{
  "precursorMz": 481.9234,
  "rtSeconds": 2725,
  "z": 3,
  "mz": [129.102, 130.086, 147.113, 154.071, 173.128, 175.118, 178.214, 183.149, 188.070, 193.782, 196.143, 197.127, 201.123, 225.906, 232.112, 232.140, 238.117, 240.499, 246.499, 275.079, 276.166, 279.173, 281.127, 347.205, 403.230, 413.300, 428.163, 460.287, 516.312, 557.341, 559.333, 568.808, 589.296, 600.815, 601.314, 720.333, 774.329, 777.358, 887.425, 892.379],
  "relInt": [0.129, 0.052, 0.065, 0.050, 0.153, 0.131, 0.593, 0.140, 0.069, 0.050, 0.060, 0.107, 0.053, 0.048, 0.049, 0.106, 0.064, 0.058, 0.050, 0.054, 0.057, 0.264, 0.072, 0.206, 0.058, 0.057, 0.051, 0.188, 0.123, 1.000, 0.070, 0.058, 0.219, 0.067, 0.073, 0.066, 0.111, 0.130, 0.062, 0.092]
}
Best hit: NNK[+114.0429]SDTLPLATR
ID confidence: 99%
Theoretical neutral mass: 1442.7478 Da; Precursor error: +0.4 ppm; Share of listed intensity explained: 40%; Backbone bonds with an ion: 6 of 11; Source protein: Periodic tryptophan protein 2 homolog (PWP2, Q15269); Taxon: Homo sapiens; Neutral mass: 1442.748 Da
Explained peaks: 175.12 is y1, 276.17 is y2, 347.21 is y3, 460.29 is y4, 557.34 is y5, 279.17 is y5^2, 774.33 is b6, 887.43 is b7

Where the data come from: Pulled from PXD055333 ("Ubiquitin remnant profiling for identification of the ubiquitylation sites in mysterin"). Species: Homo sapiens. Sample conditions: strain: HEK293T; material: cells; genotype: mysterin RZ finger mutant (H4509A) overexpression; extract: K-ε-GG ubiquitin remnant peptide enrichment. Cleaved with trypsin. The instrument was Orbitrap Fusion Lumos, and the fragmentation method was HCD.